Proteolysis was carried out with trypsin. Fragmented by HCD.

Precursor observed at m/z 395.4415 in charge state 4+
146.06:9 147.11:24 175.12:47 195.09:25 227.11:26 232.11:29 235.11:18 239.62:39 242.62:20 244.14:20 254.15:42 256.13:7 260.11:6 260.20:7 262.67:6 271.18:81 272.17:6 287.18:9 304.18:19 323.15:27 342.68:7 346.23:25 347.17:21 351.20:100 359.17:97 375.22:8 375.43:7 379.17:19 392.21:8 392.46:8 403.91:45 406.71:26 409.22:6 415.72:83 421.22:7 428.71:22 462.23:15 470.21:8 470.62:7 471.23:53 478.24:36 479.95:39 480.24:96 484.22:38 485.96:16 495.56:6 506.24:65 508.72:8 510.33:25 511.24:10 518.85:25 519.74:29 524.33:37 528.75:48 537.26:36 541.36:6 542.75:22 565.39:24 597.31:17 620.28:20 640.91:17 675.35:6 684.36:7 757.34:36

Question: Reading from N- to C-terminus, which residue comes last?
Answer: Arginine (R)

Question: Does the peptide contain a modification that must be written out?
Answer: Yes, it is modified: carbamidomethylation on C8.

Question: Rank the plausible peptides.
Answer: SRDFNEEC[Carbamidomethyl]PRLR
How sure: 99%

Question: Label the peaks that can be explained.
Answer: 175.12 y1 | 227.11 b2-NH3 | 244.14 b2 | 262.67 y4-NH3++ | 271.18 y4++ | 342.68 y5-NH3++ | 351.20 y5++ | 359.17 b3 | 406.71 y6-H2O++ | 415.72 y6++ | 471.23 y7-H2O++ | 478.24 a4 | 480.24 y7++ | 506.24 b4 | 524.33 y4-NH3 | 528.75 y8-NH3++ | 537.26 y8++ | 541.36 y4 | 620.28 b5 | 684.36 y5-NH3

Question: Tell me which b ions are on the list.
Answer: b2, b3, b4 and b5.

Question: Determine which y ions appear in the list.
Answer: y1, y4, y5, y6, y7 and y8.

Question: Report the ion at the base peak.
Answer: m/z 351.20 is assigned as y5++, that is, the last 5 residues (CPRLR), charge 2+.